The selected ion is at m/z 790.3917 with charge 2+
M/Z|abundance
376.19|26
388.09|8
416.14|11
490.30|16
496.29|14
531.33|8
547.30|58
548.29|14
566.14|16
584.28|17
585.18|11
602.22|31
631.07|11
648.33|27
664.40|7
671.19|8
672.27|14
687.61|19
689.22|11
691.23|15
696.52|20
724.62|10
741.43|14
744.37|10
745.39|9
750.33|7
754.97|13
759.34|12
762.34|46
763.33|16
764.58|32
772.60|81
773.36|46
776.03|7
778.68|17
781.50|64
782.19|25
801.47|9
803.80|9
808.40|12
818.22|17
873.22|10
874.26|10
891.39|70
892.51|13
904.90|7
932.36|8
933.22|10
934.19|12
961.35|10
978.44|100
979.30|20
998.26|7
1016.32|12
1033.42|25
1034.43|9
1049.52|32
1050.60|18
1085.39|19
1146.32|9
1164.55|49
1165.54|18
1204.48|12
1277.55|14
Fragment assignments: 376.19: y1 +K[+229.1629], 490.30: y2 +N, 547.30: y3 +G, 648.33: y4 +T, 762.34: y5 +N, 891.39: y6 +E, 978.44: y7 +S, 1049.52: y8 +A, 1164.55: y9 +D, 1277.55: y10 +L, 696.52: y11 2+ +N, 416.14: b4, 531.33: b5 +D, 602.22: b6 +A, 689.22: b7 +S, 818.22: b8 +E, 932.36: b9 +N, 1033.42: b10 +T, 1204.48: b12 +GN, 744.37: y5-H2O, 584.28: b6-H2O, 671.19: b7-H2O, 672.27: b7-NH3, 1016.32: b10-NH3, 388.09: a4, 781.50: precursor-H2O 2+, 548.29: y3 isotope, 763.33: y5 isotope, 892.51: y6 isotope, 979.30: y7 isotope, 1034.43: b10 isotope, 1050.60: y8 isotope, 1165.54: y9 isotope
Hits:
1. STNLDASENTGNK[+229.1629]	0.99
Chemical formula: C60[13C]4H107N18[15N]O27; Matched intensity: 63%; Bond coverage: 11 of 12; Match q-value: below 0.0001; Protein match: Protein ELYS (AHCTF1, Q8WYP5); Residues: 1908-1920; Taxon: Homo sapiens; Residues the ladder does not order: S1-T2

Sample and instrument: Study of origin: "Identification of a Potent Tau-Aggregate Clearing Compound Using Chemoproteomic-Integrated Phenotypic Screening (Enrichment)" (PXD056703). This sample is of Homo sapiens origin. Chemoproteomic target identification for a tau-aggregate clearing compound: SH-SY5Y cells were treated with photoaffinity/alkyne probe compounds with or without excess competitor compound, and probe-labelled proteins were enriched and quantified by TMT multiplexing. The study aims to find the protein targets (e.g. ER thioredoxin-domain proteins) that mediate tau aggregate clearance. Experimental condition: strain: SH-SY5Y; material: cell lysate; extract: streptavidin enrichment of probe-labelled proteins. Proteins were subjected to digestion with trypsin. Instrument: Orbitrap Fusion Lumos, CID. Fragment masses are of low resolution, good to about 0.5 m/z.